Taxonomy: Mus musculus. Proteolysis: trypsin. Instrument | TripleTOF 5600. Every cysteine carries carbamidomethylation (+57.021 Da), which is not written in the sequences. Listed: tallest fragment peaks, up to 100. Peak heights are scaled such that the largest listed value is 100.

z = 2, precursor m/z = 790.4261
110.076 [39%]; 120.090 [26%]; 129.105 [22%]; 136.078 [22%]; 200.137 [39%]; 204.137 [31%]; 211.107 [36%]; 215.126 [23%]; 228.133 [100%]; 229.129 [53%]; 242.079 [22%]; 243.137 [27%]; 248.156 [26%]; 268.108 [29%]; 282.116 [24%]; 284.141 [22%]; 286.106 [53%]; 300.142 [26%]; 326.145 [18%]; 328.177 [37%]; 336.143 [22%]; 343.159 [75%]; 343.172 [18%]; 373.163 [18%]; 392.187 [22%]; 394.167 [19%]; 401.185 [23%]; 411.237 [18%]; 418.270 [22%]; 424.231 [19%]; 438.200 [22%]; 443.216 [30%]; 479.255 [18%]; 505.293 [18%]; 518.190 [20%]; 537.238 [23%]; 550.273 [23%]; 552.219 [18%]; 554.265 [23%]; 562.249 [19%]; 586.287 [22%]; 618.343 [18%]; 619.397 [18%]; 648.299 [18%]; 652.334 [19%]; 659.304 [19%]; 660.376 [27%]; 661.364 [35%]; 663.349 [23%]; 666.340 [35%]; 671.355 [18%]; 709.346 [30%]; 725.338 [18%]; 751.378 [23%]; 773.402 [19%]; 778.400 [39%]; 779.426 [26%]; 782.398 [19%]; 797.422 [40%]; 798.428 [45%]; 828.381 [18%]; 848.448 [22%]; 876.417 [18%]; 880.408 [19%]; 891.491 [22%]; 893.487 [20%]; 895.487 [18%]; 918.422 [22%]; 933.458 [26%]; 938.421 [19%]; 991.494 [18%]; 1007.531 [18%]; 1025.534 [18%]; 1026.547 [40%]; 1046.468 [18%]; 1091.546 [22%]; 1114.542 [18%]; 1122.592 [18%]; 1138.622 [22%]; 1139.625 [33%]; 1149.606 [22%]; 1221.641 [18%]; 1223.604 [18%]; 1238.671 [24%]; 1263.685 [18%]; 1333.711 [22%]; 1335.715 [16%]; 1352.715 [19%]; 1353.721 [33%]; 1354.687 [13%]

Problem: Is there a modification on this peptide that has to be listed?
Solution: Nope.

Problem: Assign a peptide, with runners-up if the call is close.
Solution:
  NLDVLDLHGNQITK 0.99

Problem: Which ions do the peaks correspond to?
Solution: 200.137 is a2, 211.107 is b2-17, 228.133 is b2, 248.156 is y2, 343.159 is b3, 443.216 is internal DVLD, 652.334 is b6-18, 660.376 is y6, 779.426 is y7-18, 797.422 is y7, 893.487 is y8-17, 1007.531 is y9-18, 1025.534 is y9, 1091.546 is b10, 1138.622 is y10, 1352.715 is y12

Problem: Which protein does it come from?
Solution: Leucine-rich repeat-containing protein 49 (Lrrc49, Q91YK0), residues 179 to 192.